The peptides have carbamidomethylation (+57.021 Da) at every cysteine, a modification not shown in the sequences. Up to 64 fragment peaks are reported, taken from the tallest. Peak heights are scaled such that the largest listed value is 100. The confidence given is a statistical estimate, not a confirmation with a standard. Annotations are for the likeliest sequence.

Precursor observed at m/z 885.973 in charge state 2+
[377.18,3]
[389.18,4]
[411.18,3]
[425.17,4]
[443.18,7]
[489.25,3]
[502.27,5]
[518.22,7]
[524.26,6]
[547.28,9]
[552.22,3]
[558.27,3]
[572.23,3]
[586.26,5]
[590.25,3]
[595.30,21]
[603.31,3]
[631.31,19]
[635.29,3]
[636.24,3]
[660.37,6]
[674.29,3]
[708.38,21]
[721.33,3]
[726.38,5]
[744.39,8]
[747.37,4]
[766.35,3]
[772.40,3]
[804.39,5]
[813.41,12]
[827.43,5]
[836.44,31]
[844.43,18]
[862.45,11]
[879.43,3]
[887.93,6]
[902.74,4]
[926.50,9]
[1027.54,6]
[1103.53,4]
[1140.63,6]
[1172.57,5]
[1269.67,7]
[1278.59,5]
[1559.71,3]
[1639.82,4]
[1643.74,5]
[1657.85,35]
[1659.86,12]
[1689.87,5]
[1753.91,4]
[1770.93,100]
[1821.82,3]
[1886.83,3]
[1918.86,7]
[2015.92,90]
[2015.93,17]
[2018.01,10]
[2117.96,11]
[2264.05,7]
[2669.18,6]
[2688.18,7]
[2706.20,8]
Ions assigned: y6 726.38, y7 813.41, y8 926.50, y9 1027.54, y10 1140.63, y11 1269.67, y14 1657.85, b4 502.27, b5 631.31, b6 744.39, y14-H2O 1639.82, b7-H2O 827.43, a5 603.31, prec 1770.93, int(PQY) 389.18, int(PQYE) 518.22
Potential peptides:
1) LPQYEITISSFTFPK	high, 99%
Formula: C85H127N17O24 | Share of listed intensity explained: 36% | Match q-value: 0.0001 | Precursor neutral mass: 1769.931 Da

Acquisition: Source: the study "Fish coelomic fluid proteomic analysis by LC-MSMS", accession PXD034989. The protease used was trypsin. Data acquired on timsTOF Pro.